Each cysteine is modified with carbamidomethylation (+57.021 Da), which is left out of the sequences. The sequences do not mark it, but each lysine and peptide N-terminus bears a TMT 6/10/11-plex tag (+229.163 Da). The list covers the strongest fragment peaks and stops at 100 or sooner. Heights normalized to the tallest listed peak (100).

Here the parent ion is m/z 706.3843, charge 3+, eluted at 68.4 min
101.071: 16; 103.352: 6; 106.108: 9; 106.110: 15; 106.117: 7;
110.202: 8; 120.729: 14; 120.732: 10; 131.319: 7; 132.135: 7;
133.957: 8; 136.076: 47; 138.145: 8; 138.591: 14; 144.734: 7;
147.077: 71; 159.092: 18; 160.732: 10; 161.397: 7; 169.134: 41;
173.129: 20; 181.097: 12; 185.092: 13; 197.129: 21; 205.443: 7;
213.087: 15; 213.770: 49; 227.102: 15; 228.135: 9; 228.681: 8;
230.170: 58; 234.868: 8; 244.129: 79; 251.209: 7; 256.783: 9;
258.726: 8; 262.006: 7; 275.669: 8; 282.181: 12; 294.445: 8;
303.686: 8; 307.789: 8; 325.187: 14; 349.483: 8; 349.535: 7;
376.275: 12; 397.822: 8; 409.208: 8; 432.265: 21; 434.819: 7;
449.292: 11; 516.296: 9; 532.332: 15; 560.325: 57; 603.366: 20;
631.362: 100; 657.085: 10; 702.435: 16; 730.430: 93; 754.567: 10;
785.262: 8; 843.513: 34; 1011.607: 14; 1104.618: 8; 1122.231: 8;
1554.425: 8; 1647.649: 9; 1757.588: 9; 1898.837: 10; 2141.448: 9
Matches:
1. TTQAVIVSIYEDPVQPQ | 85%
Modified residues: only the fixed ones
Calculated monoisotopic mass: 2116.1255 Da
Mass error: +2.6 ppm
Bond coverage: 7 of 16
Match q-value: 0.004
Protein: Profilin (chic, P25843)
Order not fixed by the main ion series: T1-T2, V7-Q15
Peak annotations: [(101.071, "imm(Q)"), (136.076, "imm(Y)"), (147.077, "y1"), (169.134, "int. PV-CO"), (185.092, "int. DP-CO"), (197.129, "int. PV"), (213.087, "int. DP"), (227.102, "y2-NH3"), (228.135, "int. VQ"), (230.170, "cleaved tag"), (244.129, "y2"), (325.187, "int. PVQ"), (432.265, "b2"), (532.332, "a3"), (560.325, "b3"), (603.366, "a4"), (631.362, "b4"), (702.435, "a5"), (730.430, "b5"), (843.513, "b6"), (1011.607, "b8-H2O")]

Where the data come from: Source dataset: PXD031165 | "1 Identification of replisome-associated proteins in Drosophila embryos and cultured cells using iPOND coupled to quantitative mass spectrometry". The material is from Drosophila melanogaster. Proteins were subjected to digestion with trypsin. These are HCD spectra.